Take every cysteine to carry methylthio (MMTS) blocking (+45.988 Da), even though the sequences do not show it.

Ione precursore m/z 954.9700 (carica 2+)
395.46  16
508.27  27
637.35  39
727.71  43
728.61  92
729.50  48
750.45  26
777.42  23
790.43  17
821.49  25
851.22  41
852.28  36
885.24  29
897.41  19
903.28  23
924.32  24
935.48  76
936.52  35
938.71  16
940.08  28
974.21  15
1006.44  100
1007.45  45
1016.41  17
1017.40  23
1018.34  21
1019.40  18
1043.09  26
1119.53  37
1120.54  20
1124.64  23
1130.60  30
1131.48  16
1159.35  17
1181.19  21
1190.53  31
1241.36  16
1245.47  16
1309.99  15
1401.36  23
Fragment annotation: 508.27 y4, 637.35 y5, 750.45 y6, 790.43 b7, 821.49 y7, 885.24 b8-18, 903.28 b8, 935.48 y8, 936.52 y8 M+1, 974.21 b9, 1006.44 y9, 1007.45 y9 M+1, 1119.53 y10, 1120.54 y10 M+1, 1159.35 b11, 1190.53 y11, 1401.36 b13
Best candidate: LTEMDEAIANALELGYR (confidence 99%)
Formula: C82H133N21O29S
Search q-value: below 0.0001
From protein: NADP-dependent oxidoreductase domain-containing protein (BEMITA_LOCUS11960, A0A9P0AFQ4)
Location: 122-138
Neutral mass: 1907.925 Da
Order not fixed by the main ion series: L1-E6, L14-R17

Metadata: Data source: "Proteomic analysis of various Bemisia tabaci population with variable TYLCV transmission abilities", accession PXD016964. This sample is of Bemisia tabaci origin. Sample conditions: material: whole adult insects; medium: cotton seedlings. The sample was digested using trypsin. The spectra were recorded on LTQ Orbitrap Velos. The fragment scans are low resolution (about ±0.5 m/z).